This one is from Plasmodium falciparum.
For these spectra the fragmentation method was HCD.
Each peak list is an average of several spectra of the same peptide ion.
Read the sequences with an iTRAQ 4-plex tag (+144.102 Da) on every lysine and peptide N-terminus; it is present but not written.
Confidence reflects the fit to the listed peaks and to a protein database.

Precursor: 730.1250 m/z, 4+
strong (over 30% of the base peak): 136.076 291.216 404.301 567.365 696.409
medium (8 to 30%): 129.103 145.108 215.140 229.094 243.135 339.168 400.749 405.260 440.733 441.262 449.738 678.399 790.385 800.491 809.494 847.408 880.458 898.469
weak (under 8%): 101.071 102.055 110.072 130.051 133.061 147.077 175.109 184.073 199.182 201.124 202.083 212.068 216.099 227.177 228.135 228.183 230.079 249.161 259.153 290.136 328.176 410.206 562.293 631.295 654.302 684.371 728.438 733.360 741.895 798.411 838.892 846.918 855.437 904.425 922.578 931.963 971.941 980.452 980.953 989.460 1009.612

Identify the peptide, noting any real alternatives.
NS(ph)LSKPQNNNNNNTSLLEYIK
Assignment confidence: 98%

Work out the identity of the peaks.
mz,ion
101.07,Imm-Q
102.06,Imm-E
136.08,Imm-Y
145.11,whole tag
199.18,internal LL-28
201.12,internal LS
215.14,internal LE-28
216.10,internal NT
227.18,internal LL
229.09,internal NN
243.14,internal LE
259.15,b1
291.22,y1
328.18,b2-98
400.75,b5-98^2
404.30,y2
440.73,b5-18^2
441.26,b3-98
449.74,b5^2
562.29,b7^2
567.37,y3
678.40,y4-18
684.37,b10-98^2
696.41,y4
733.36,b10^2
790.39,b11^2
798.41,b12-98^2
800.49,b5-98
809.49,y5
838.89,b12-17^2
847.41,b12^2
855.44,b13-98^2
880.46,b5-18
898.47,b5
904.43,b13^2
922.58,y6
989.46,b15-18^2
1009.61,y7

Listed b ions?
b1, b5, b7, b10, b11, b12 and b13.

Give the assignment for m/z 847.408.
The ion b12^2 gives the peak at m/z 847.408; it corresponds to the first 12 residues (NSLSKPQNNNNN), charge 2+.